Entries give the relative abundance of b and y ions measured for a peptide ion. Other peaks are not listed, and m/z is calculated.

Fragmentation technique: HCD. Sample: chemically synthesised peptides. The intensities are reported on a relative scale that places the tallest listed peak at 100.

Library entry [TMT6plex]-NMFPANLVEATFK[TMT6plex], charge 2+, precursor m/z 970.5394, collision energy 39
344.213	68	b1
376.276	48	y1
475.254	100	b2
523.344	28	y2
622.322	96	b3
624.392	29	y3
695.429	32	y4
719.375	3	b4
790.412	11	b5
824.472	29	y5
904.455	25	b6
923.540	18	y6
1017.539	13	b7
1036.624	7	y7
1116.607	11	b8
1150.667	7	y8
1221.704	2	y9
1245.650	7	b9
1316.687	3	b10
1318.757	27	y10
1465.825	4	y11
1596.866	2	y12

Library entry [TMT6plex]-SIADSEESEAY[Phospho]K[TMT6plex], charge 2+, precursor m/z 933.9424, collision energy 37
317.202	60	b1
376.276	88	y1
430.286	47	b2
501.323	33	b3
616.350	100	b4
619.305	18	y2
690.343	33	y3
703.382	14	b5
832.425	18	b6
906.417	23	y5
961.468	24	b7
1035.460	10	y6
1048.500	8	b8
1177.542	11	b9
1248.579	15	b10
1251.534	24	y8
1437.598	11	y10

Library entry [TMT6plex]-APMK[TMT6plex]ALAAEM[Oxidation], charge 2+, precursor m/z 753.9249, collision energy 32
166.053	7	y1
295.096	3	y2
301.207	46	b1
366.133	2	y3
398.260	1	b2
437.170	2	y4
479.301	19	b5^2
529.301	3	b3
535.843	47	b6^2
571.362	69	b7^2
603.825	4	y9^2
606.881	60	b8^2
671.402	100	b9^2
886.558	4	b4
957.596	5	b5
978.549	1	y7
1070.680	5	b6
1141.717	6	b7
1206.642	15	y9
1212.754	4	b8
1341.797	2	b9

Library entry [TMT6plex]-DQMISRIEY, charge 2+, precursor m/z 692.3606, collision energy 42
182.081	8	y1
345.197	40	b1
473.256	63	b2
480.760	18	b6^2
537.302	2	b7^2
580.309	5	y4
601.824	5	b8^2
604.296	100	b3
667.341	8	y5
717.380	39	b4
780.425	7	y6
804.412	20	b5
911.466	7	y7
1039.524	39	y8

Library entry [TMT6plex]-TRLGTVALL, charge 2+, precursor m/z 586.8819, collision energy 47
132.102	40	y1
245.186	34	y2
331.218	21	b1
379.740	100	b5^2
429.274	94	b6^2
464.793	55	b7^2
487.319	21	b2
573.361	6	y6
657.424	13	b4
686.445	10	y7
758.472	50	b5
857.541	55	b6
928.578	32	b7

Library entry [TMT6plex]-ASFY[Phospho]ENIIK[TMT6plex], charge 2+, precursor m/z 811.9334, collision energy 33
301.207	53	b1
376.276	100	y1
388.239	28	b2
489.360	37	y2
535.308	12	b3
602.444	8	y3
716.487	10	y4
778.337	7	b4
845.529	5	y5
907.380	6	b5
1021.423	8	b6
1088.559	3	y6
1134.507	10	b7
1235.627	3	y7
1247.591	9	b8
1322.660	6	y8

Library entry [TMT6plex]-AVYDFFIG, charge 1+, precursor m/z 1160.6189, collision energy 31
301.207	22	b1
400.276	29	b2
563.339	15	b3
678.366	100	b4
825.434	48	b5
972.503	48	b6
1085.587	14	b7

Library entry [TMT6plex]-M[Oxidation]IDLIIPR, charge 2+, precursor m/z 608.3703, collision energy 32
175.119	15	y1
272.172	23	y2
377.206	10	b1
385.256	6	y3
490.290	3	b2
498.340	4	y4
605.317	35	b3
611.424	100	y5
718.401	14	b4
726.451	10	y6
831.485	24	b5
839.535	15	y7
944.569	20	b6
1041.622	1	b7

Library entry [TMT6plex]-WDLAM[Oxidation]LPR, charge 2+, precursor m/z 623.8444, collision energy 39
175.119	36	y1
272.172	48	y2
358.710	3	y6^2
385.256	19	y3
416.250	26	b1
531.276	100	b2
532.291	32	y4
603.328	4	y5
644.361	31	b3
715.398	58	b4
716.412	35	y6
831.439	5	y7
862.433	16	b5
975.517	4	b6

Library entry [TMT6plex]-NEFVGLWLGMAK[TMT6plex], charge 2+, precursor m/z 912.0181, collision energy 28
344.213	22	b1
376.276	70	y1
447.313	42	y2
473.256	64	b2
578.353	23	y3
620.324	58	b3
635.375	100	y4
719.393	90	b4
748.459	52	y5
889.498	93	b6
934.538	75	y6
1047.622	14	y7
1075.577	33	b7
1104.644	66	y8
1188.661	29	b8
1203.712	19	y9
1245.683	12	b9
1350.781	26	y10

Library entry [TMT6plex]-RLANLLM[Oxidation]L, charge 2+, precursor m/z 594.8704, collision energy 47
132.102	7	y1
279.137	8	y2
342.721	100	b4^2
386.271	29	b1
399.263	44	b5^2
455.805	17	b6^2
499.355	3	b2
570.393	8	b3
684.435	62	b4
797.519	20	b5
910.604	4	b6

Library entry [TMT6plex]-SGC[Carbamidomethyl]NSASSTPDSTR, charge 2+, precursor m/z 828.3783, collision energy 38
175.119	27	y1
317.202	22	b1
363.199	100	y3
534.254	10	b3
575.278	19	y5
648.297	17	b4
676.326	8	y6
735.329	20	b5
763.358	8	y7
806.366	36	b6
893.398	19	b7
921.427	8	y9
980.430	14	b8
1008.459	9	y10
1081.478	22	b9
1293.558	21	b11
1481.638	9	b13